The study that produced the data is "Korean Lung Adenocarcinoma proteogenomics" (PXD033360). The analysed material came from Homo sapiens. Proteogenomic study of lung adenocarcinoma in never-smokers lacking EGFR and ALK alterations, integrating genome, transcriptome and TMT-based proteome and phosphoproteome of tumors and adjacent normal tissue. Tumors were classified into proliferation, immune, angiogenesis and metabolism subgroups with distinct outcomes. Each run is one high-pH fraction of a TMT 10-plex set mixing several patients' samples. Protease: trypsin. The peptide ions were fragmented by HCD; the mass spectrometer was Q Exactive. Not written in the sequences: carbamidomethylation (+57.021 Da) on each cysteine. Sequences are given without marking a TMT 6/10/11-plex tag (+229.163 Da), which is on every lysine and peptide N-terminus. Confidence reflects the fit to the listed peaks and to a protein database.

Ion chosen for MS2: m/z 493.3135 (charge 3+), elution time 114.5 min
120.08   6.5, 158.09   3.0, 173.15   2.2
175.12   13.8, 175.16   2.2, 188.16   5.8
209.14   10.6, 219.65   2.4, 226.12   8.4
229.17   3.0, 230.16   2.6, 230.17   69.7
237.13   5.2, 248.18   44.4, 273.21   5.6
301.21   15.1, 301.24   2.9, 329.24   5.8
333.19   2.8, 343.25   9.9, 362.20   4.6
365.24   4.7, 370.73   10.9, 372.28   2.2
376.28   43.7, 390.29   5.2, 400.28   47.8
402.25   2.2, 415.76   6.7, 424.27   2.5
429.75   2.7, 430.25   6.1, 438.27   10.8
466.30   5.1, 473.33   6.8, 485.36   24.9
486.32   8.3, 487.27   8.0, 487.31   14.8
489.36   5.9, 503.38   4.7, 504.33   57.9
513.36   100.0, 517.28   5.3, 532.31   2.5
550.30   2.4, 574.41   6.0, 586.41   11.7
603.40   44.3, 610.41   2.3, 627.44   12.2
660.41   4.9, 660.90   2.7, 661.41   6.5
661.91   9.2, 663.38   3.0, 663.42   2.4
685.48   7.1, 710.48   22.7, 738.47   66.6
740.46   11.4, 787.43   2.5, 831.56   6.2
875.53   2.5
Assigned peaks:
- 209.14: internal HV-CO
- 226.12: internal PQ
- 230.17: intact tag
- 237.13: internal HV
- 343.25: b(1)
- 370.73: y(4)^2
- 372.28: a(2)
- 376.28: y(1)
- 400.28: b(2)
- 429.75: b(6)-NH3^2
- 438.27: b(6)^2
- 485.36: a(3)
- 486.32: y(2)-H2O
- 487.31: p-H2O^3
- 504.33: y(2)
- 513.36: b(3)
- 603.40: y(3)
- 610.41: b(4)
- 710.48: a(5)
- 738.47: b(5)
- 740.46: y(4)
- 875.53: b(6)
Peptide call: LGLPQHVQK
Conf.: 99%
Intensity explained: 69%; Backbone bonds with an ion: 8 of 8; Protein: NHS-like protein 3 (NHSL3, Q9P206); Protein's organism: Homo sapiens; Neutral mass: 1476.919 Da